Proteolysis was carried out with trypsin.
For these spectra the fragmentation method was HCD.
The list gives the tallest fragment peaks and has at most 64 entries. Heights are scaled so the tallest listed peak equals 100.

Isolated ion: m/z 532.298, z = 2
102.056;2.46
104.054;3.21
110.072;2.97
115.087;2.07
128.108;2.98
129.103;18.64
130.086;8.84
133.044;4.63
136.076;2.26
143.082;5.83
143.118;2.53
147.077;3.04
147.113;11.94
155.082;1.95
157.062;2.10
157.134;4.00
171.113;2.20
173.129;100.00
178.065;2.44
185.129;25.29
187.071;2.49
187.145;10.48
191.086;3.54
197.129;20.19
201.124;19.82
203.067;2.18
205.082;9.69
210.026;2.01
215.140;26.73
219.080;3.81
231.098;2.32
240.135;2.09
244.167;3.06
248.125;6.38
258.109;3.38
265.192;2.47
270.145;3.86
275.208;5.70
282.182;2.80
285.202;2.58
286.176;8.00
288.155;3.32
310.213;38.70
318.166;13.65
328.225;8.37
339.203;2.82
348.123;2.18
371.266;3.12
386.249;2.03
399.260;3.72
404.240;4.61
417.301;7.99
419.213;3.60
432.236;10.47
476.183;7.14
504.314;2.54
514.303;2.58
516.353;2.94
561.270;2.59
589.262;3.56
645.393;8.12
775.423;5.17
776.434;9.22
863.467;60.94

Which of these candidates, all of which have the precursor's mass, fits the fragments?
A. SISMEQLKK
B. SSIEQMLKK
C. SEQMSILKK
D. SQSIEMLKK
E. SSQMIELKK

A fits best.

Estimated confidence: 0.90
Interpreted peaks:
mz,ion
147.113,y(1)
275.208,y(2)
516.353,y(4)
645.393,y(5)
776.434,y(6)
863.467,y(7)
432.236,y(7)^2
201.124,b(2)
288.155,b(3)
129.103,y(1)-H2O
130.086,y(1)-NH3
371.266,y(3)-NH3
270.145,b(3)-H2O
173.129,a(2)
191.086,int. SM-CO
219.080,int. SM
258.109,int. EQ
348.123,int. SME
476.183,int. SMEQ
102.056,imm. E
104.054,imm. M